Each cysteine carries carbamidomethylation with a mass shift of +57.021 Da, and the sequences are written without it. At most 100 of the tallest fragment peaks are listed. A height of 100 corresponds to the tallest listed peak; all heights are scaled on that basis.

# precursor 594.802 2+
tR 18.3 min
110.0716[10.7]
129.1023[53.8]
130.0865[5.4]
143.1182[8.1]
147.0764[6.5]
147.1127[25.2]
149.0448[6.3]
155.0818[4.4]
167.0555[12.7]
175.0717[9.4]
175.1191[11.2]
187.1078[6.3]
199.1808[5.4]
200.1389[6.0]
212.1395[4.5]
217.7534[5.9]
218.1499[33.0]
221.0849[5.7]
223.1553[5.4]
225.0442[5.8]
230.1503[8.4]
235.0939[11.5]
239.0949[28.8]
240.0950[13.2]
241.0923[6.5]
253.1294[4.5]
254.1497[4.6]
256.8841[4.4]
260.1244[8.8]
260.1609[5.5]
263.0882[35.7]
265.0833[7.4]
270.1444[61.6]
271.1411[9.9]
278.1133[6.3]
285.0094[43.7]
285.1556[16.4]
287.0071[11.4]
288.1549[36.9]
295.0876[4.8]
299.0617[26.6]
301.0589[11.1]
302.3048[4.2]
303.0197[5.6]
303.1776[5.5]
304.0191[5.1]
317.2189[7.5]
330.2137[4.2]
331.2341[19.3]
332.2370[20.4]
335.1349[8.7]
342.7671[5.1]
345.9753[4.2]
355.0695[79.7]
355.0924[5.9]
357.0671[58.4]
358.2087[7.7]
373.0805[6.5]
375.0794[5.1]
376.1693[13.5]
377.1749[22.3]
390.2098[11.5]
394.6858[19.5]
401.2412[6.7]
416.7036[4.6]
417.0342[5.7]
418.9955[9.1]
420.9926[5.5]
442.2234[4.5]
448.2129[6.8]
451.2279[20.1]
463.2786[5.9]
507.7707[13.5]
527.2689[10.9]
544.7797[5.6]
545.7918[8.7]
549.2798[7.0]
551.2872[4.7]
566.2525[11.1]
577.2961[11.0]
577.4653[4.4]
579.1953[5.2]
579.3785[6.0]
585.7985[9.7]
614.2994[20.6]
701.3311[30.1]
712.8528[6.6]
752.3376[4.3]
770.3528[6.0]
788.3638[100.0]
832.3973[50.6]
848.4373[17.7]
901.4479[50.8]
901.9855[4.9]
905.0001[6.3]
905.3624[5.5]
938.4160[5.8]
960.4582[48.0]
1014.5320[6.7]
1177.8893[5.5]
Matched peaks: 175.1191 y(1) +R; 303.1776 y(3) +AG; 390.2098 y(4) +S; 527.2689 y(5) +H; 614.2994 y(6) +S; 701.3311 y(7) +S; 788.3638 y(8) +S; 394.6858 y(8)^2+; 901.4479 y(9) +L; 451.2279 y(9)^2+; 1014.5320 y(10) +I; 507.7707 y(10)^2+; 551.2872 y(11)^2+ +S; 175.0717 b(2) +SS; 288.1549 b(3) +I; 401.2412 b(4) +L; 770.3528 y(8)-H2O; 442.2234 y(9)-H2O^2+; 270.1444 b(3)-H2O; 147.0764 a(2); 260.1609 a(3); 585.7985 precursor-H2O^2+; 110.0716 imm H
Hits: {"SSILSSSHSAGR": "99%"}
Mods: none; Theoretical neutral mass: 1187.5895 Da; Intensity explained: 32%; Backbone bonds with an ion: 10 of 11; Order not shown by the fragments: A10-G11

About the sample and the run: The specimen is from Phaffia rhodozyma. Conditions of this sample: strain: CBS 6938; genotype: wild type; material: cells; time: 12 h culture; extract: K-ε-GG ubiquitin remnant peptide enrichment. The proteins underwent trypsin digestion. Instrument: Q Exactive HF-X; fragmentation: HCD.